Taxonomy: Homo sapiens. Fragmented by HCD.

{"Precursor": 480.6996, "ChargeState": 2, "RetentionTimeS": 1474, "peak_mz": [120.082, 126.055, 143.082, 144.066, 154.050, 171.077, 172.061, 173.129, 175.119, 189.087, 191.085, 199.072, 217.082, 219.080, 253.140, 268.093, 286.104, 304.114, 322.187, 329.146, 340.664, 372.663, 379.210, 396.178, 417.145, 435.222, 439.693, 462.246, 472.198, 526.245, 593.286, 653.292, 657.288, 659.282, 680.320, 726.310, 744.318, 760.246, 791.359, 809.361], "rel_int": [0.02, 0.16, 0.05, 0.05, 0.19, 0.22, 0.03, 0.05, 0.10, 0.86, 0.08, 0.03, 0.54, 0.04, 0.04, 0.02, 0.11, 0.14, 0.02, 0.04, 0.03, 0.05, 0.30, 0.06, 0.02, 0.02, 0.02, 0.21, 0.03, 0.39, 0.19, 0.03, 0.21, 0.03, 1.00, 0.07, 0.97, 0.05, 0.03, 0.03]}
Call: SESMM(ox)GFR (firm, 99%)
Monoisotopic mass: 959.3841 Da
Precursor mass error: +0.6 ppm
Matched intensity: 83%
Protein: Dystrobrevin alpha (DTNA, Q9Y4J8)
Organism: Homo sapiens
Stretches of unproven order: S1-E2
Peak annotations: 175.119: y1; 322.187: y2; 379.210: y3; 526.245: y4; 657.288: y5; 329.146: y5^2; 744.318: y6; 372.663: y6^2; 217.082: b2; 304.114: b3; 462.246: y4-CH4SO; 593.286: y5-CH4SO; 680.320: y6-CH4SO; 726.310: y6-H2O; 340.664: y6-CH4SO^2; 809.361: y7-CH4SO; 199.072: b2-H2O; 286.104: b3-H2O; 417.145: b4-H2O; 189.087: a2; 191.085: SM-CO internal; 219.080: SM internal; 120.082: immonium F